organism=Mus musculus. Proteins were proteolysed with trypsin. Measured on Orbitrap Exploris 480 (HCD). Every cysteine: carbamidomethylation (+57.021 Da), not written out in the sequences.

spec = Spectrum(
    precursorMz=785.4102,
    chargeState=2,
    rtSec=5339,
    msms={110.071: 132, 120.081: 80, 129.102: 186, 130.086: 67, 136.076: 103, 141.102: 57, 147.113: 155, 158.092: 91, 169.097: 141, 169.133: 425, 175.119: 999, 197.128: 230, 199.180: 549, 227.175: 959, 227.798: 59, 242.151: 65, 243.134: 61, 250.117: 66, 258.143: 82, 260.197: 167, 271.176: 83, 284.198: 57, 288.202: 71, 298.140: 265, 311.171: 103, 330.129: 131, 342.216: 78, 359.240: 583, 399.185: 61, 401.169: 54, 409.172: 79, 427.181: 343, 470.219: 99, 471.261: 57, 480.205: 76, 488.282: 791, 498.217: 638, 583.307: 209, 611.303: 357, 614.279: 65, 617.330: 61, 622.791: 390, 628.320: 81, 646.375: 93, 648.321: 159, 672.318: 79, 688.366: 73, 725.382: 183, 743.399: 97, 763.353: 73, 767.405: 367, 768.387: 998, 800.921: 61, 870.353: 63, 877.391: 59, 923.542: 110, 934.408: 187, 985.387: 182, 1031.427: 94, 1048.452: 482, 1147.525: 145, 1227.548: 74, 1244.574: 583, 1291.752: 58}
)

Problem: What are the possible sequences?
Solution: LLVPVNGNDSADDLK
P(correct): 99%

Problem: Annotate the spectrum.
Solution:
147.113,y1
260.197,y2
648.321,y6
763.353,y7
877.391,y8
934.408,y9
1048.452,y10
1147.525,y11
1244.574,y12
622.791,y12 2+
672.318,y13 2+
227.175,b2
129.102,y1-H2O
130.086,y1-NH3
1031.427,y10-NH3
1227.548,y12-NH3
614.279,y12-NH3 2+
199.180,a2
311.171,int(PVN)

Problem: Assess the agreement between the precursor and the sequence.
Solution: The error is +0.8 ppm relative to the theoretical m/z of 785.4096.

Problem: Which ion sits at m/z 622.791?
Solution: At m/z 622.791 the ion is y12 2+, which denotes the last 12 residues (PVNGNDSADDLK), charge 2+.

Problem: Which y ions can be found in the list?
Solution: y1, y2, y6, y7, y8, y9, y10, y11, y12 and y13.

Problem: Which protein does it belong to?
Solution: Tumor necrosis factor receptor superfamily member 10B (Tnfrsf10b, Q9QZM4), residues 259 to 273.